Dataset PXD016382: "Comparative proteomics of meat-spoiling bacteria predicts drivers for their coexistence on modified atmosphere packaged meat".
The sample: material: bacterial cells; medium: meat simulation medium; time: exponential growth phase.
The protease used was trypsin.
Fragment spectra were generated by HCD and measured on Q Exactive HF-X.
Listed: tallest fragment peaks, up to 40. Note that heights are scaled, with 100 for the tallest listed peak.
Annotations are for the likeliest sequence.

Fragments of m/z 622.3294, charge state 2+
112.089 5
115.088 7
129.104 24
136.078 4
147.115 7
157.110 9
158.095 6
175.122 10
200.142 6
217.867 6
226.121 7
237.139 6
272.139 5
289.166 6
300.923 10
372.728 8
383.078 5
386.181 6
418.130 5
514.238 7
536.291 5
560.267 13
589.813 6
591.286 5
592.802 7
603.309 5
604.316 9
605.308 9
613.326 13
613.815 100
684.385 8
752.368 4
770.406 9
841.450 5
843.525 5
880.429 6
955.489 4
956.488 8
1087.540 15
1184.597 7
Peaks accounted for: 175.122: y(1) +R, 289.166: y(3) +GG, 684.385: y(7), 956.488: y(10) +SAN, 1087.540: y(11) +M, 560.267: b(5), 770.406: b(7) +PI, 841.450: b(8) +A, 955.489: b(9) +N, 157.110: y(1)-H2O, 158.095: y(1)-NH3, 272.139: y(3)-NH3, 386.181: y(4)-NH3, 613.326: prec-H2O++, 613.815: prec-NH3++, 112.089: imm R-NH3
Candidate: RMSANPIANGGR (99%)
Molecular formula: C49H86N20O16S
Calculated monoisotopic mass: 1242.6251 Da
Matched intensity: 57%
Backbone bonds with an ion: 7 of 11
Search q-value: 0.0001
Precursor neutral mass: 1242.644 Da